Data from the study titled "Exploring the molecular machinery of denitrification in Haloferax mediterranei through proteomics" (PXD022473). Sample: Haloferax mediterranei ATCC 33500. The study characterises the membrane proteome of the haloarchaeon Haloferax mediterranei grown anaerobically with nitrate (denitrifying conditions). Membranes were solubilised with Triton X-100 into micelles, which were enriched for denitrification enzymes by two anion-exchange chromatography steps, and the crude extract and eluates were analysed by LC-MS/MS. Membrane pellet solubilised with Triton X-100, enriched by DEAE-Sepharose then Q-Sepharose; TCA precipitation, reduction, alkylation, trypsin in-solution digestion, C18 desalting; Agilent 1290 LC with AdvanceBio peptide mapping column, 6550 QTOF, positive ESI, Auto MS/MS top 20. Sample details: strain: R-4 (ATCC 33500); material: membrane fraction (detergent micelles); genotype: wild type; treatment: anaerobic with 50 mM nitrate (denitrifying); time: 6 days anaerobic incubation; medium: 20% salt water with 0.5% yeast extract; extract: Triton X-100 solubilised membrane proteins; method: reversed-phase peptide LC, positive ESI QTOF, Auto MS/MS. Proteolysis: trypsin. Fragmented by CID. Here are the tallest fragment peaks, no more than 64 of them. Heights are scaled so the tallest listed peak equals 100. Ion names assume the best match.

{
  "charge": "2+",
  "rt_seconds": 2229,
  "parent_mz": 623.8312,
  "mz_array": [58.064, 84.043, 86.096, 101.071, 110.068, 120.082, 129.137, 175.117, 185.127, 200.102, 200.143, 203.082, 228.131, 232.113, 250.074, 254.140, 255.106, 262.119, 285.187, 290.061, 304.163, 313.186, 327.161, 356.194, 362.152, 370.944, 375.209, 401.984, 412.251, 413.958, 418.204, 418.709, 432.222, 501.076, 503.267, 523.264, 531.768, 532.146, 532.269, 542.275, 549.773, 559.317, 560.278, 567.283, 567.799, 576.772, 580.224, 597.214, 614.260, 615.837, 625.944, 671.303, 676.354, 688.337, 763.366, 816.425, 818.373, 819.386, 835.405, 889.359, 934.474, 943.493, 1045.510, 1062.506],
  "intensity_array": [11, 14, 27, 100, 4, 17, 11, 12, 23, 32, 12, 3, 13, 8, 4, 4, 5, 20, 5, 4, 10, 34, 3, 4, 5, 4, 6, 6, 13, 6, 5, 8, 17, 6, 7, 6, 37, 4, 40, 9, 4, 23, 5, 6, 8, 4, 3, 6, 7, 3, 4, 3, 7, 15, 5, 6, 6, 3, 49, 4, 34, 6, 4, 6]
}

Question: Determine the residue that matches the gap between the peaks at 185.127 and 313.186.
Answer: The observed gap, 128.059, agrees with the residue mass of glutamine (Q), 128.059.

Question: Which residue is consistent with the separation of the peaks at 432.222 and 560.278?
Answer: The peaks are 128.056 apart, matching glutamine (Q) with residue mass 128.059.

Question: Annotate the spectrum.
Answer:
- y1 +R, 175.117
- y2 +E, 304.163
- y3 +Q, 432.222
- y4 +Q, 560.278
- y5 +Q, 688.337
- y6 +F, 835.405
- y6(2+), 418.204
- y7 +V, 934.474
- y8(2+) +Q, 531.768
- y9(2+) +A, 567.283
- b2 +LA, 185.127
- b3 +Q, 313.186
- b4 +V, 412.251
- b5 +F, 559.317
- b8 +QQQ, 943.493
- y4-18, 542.275
- y5-17, 671.303
- y6-17, 818.373
- y8-17, 1045.510
- y8-17(2+), 523.264
- a3, 285.187
- AQ internal, 200.102
- imm(E-18), 84.043
- imm(L/I), 86.096
- imm(Q), 101.071
- imm(F), 120.082
- y8(2+) iso1, 532.269

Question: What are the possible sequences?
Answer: LAQVFQQQER - 99%

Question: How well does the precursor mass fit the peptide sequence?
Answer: The calculated m/z equals 623.8306; accordingly, the error equals +1.0 ppm.

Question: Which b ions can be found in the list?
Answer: b2, b3, b4, b5 and b8.

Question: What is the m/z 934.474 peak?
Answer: That peak, m/z 934.474, is y7: the last 7 residues (VFQQQER), charge 1+.

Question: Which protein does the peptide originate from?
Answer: Fe3+-hydroxamate ABC transporter substrate-binding protein (HFX_2088, I3R6B9), residues 201 to 210 (shared; other genes: 1).